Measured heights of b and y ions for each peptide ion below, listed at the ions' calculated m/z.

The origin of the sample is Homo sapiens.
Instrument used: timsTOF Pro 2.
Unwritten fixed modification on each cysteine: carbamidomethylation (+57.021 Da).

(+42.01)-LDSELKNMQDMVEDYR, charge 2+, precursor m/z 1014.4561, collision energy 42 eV
1) 338.182(64.75) [y2]
2) 453.209(61.91) [y3]
3) 582.252(62.84) [y4]
4) 681.320(51.42) [y5]
5) 728.383(28.56) [b6]
6) 812.361(100.00) [y6]
7) 842.425(55.22) [b7]
8) 927.388(60.94) [y7]
9) 973.466(82.86) [b8]
10) 1055.446(52.39) [y8]
11) 1186.487(36.18) [y9]
12) 1300.530(34.28) [y10]

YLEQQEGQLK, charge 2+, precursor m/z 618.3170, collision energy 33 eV
1) 260.197(13.78) [y2]
2) 277.155(34.01) [b2]
3) 406.197(10.27) [b3]
4) 445.277(41.36) [y4]
5) 534.256(23.46) [b4]
6) 574.320(19.95) [y5]
7) 702.378(61.28) [y6]
8) 791.357(12.32) [b6]
9) 830.437(50.44) [y7]
10) 848.378(9.68) [b7]
11) 959.479(100.00) [y8]
12) 976.437(3.52) [b8]
13) 1072.563(24.93) [y9]

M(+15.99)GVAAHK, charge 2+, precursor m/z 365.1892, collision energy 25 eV
1) 205.064(44.73) [b2]
2) 284.172(87.70) [y2]
3) 304.133(44.73) [b3]
4) 355.209(61.43) [y3]
5) 426.246(97.36) [y4]
6) 446.207(27.20) [b5]
7) 525.314(100.00) [y5]
8) 582.336(89.45) [y6]

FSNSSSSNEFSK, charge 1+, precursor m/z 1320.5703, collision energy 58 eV
1) 624.299(92.63) [y5]
2) 711.331(100.00) [y6]
3) 798.363(83.84) [y7]
4) 811.322(85.30) [b8]
5) 885.395(73.54) [y8]
6) 940.364(35.30) [b9]
7) 972.427(85.30) [y9]
8) 1087.433(76.46) [b10]
9) 1174.465(41.19) [b11]

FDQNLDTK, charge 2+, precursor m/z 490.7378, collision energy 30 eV
1) 248.160(30.44) [y2]
2) 263.103(30.44) [b2]
3) 363.187(14.28) [y3]
4) 391.161(28.56) [b3]
5) 476.271(58.64) [y4]
6) 505.204(4.14) [b4]
7) 590.314(47.75) [y5]
8) 618.288(20.68) [b5]
9) 718.373(100.00) [y6]
10) 733.315(25.93) [b6]
11) 833.400(83.45) [y7]
12) 834.363(34.59) [b7]

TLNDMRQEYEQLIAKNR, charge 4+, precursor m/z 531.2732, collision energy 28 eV
1) 417.257(44.14) [y3]
2) 430.208(74.85) [b7++]
3) 486.285(79.35) [y8++]
4) 488.294(98.34) [y4]
5) 494.729(47.49) [b8++]
6) 601.378(100.00) [y5]
7) 632.338(13.96) [y10++]
8) 640.782(43.58) [b10++]
9) 714.462(35.21) [y6]
10) 774.418(45.80) [y12++]
11) 839.938(39.11) [y13++]
12) 842.521(17.87) [y7]
13) 897.452(41.33) [y14++]
14) 954.473(43.02) [y15++]
15) 971.563(24.02) [y8]
16) 988.452(13.96) [b8]
17) 1263.669(30.74) [y10]